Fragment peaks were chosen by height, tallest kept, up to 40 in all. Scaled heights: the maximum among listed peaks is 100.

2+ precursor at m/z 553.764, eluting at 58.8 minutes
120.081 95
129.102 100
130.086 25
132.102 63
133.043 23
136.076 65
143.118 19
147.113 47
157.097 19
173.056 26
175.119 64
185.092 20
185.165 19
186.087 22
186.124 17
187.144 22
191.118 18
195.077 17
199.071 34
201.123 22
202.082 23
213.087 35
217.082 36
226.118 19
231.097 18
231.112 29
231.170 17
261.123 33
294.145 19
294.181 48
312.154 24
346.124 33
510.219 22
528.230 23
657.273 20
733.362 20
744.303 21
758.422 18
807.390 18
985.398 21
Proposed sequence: ETVSEESNVL
Conf.: fair
Measured neutral mass: 1105.513 Da
Identified fragments:
  132.102 y(1)
  213.087 b(2)-18
  231.097 b(2)
  231.170 y(2)
  312.154 b(3)-18
  528.230 b(5)-18
  657.273 b(6)-18
  744.303 b(7)-18

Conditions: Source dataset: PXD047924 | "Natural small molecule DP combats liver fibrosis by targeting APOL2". Source organism: Homo sapiens. Sample conditions: strain: LX-2; material: hepatic stellate cell lysate (in vitro labeling); comparison: 10 µM DP-PT probe versus 10 µM DP-PT probe plus 50 µM DP. Peptides were produced with trypsin as the protease. Spectra were acquired by HCD fragmentation; the instrument was Q Exactive.